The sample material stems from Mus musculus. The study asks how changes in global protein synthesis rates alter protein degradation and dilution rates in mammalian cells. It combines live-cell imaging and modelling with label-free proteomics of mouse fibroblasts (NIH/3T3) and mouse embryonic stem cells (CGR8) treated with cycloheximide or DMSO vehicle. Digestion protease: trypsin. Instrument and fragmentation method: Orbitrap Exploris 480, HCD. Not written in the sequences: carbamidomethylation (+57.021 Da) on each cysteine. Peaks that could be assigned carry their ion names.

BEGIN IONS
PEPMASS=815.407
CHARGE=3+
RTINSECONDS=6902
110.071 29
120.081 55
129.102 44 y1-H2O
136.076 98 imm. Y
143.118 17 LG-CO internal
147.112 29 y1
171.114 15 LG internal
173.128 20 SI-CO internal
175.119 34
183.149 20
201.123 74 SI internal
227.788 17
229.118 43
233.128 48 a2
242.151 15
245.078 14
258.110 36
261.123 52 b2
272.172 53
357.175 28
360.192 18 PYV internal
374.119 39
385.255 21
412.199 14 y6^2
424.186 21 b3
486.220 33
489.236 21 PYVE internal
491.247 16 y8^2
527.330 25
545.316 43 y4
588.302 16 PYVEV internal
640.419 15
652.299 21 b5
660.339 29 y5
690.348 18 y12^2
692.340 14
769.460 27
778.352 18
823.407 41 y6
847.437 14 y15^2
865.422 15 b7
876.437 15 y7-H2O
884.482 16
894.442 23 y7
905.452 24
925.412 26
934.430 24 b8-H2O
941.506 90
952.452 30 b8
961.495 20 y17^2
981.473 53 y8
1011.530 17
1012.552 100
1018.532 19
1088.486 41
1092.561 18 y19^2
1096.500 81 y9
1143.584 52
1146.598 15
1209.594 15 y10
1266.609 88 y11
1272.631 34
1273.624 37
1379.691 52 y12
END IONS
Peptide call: YPYVEVNSILGIDSAYDQNRK (prob. 99%)
Modifications: none | Share of listed intensity explained: 52% | Bonds covered: 17 of 20 | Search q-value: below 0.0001 | Precursor neutral mass: 2443.199 Da | Residues the ladder does not order: Y1-P2, Q18-R20
Apparently also in the isolation window: DLQEMAGDEIAALPR (2+), giving 175.119 -> y1 | 229.118 -> b2 | 272.172 -> y2 | 357.175 -> b3 | 385.255 -> y3 | 486.220 -> b4 | 527.330 -> y5 | 640.419 -> y6 | 769.460 -> y7 | 884.482 -> y8 | 941.506 -> y9 | 1143.584 -> y11 | 1272.631 -> y12